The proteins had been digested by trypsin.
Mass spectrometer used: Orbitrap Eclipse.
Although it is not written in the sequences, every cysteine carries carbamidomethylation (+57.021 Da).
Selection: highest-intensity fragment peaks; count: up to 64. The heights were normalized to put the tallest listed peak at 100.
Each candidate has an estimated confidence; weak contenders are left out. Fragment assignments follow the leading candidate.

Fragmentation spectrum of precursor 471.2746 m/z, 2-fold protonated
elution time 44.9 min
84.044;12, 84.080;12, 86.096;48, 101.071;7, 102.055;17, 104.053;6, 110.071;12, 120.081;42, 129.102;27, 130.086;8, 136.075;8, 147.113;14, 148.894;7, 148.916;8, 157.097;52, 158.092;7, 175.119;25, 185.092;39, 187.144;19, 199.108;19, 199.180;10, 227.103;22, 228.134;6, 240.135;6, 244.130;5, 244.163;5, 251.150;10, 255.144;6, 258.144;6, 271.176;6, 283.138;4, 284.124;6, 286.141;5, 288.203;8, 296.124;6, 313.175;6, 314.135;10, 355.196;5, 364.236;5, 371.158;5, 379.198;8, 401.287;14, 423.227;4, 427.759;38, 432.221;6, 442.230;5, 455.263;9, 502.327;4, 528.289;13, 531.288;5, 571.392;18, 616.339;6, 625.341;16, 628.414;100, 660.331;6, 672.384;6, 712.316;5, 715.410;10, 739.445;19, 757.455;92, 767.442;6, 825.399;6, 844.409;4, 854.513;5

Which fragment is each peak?
175.119 -> y1 +R, 288.203 -> y2 +L, 401.287 -> y3 +L, 571.392 -> y5 +VA, 628.414 -> y6 +G, 757.455 -> y7 +E, 854.513 -> y8 +P, 427.759 -> y8++, 185.092 -> b2 +SP, 314.135 -> b3 +E, 371.158 -> b4 +G, 158.092 -> y1-NH3, 271.176 -> y2-NH3, 739.445 -> y7-H2O, 296.124 -> b3-H2O, 157.097 -> a2, 286.141 -> a3, 199.108 -> int. PE-CO, 227.103 -> int. PE, 228.134 -> int. GVA, 284.124 -> int. PEG, 84.044 -> imm E-H2O, 86.096 -> imm L/I, 102.055 -> imm E

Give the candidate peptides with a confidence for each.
{"SPEGVALLR": "secure, 99%"}

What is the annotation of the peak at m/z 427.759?
mz=427.759; ion=y8++; description=the last 8 residues (PEGVALLR), charge 2+